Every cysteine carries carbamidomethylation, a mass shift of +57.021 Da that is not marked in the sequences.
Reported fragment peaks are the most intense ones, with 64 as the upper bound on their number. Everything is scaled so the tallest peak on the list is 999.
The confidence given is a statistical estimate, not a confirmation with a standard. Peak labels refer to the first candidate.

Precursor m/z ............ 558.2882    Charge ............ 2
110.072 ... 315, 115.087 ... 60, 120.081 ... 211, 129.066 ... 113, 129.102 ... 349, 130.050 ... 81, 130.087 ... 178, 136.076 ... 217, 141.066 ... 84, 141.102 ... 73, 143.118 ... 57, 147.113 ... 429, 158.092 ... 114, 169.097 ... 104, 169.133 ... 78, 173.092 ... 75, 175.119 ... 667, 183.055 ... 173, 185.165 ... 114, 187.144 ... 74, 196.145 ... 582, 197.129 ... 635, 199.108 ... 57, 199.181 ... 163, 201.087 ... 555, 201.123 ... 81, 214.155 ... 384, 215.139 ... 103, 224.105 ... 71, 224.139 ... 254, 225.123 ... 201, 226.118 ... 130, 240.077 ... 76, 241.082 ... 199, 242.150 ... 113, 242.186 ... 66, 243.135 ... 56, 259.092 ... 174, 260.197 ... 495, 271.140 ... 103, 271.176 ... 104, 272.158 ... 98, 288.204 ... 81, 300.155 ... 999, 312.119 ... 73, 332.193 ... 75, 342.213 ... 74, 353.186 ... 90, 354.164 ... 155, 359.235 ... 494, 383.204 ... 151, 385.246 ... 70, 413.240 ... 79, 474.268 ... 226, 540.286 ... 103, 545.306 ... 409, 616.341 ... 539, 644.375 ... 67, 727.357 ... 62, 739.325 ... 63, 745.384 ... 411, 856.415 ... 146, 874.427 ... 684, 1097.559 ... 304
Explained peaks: 175.119 [y1 +R], 288.204 [y2 +L], 474.268 [y4 +DA], 545.306 [y5 +A], 616.341 [y6 +A], 745.384 [y7 +E], 874.427 [y8 +E], 242.150 [b2 +QL], 158.092 [y1-NH3], 271.176 [y2-NH3], 342.213 [y3-NH3], 856.415 [y8-H2O], 224.139 [b2-H2O], 225.123 [b2-NH3], 353.186 [b3-H2O], 354.164 [b3-NH3], 739.325 [b7-H2O], 214.155 [a2], 173.092 [internal EA-CO], 201.087 [internal EA], 215.139 [internal LE-CO], 241.082 [internal EE-H2O], 243.135 [internal LE], 259.092 [internal EE], 300.155 [internal DAL]
What it could be: {"QLEEAADALR": 0.99}
Monoisotopic mass: 1114.5619 Da | Precursor mass error: -0.0 ppm | Bonds covered: 7 of 9 | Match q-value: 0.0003 | Measured neutral mass: 1114.562 Da | Order not shown by the fragments: Q1-L2, D7-A8

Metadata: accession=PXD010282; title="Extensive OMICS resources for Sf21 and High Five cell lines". Species in the dataset: Spodoptera frugiperda and Trichoplusia ni. Recorded for this sample: strain: Sf21; material: cells; extract: tryptic peptides, high pH reversed-phase prefractionated; method: MaxQuant Andromeda peak list, HCD FTMS. Peptides were generated by digestion with trypsin. Fragment peaks have been charge-reduced to 1+ wherever their charge could be determined.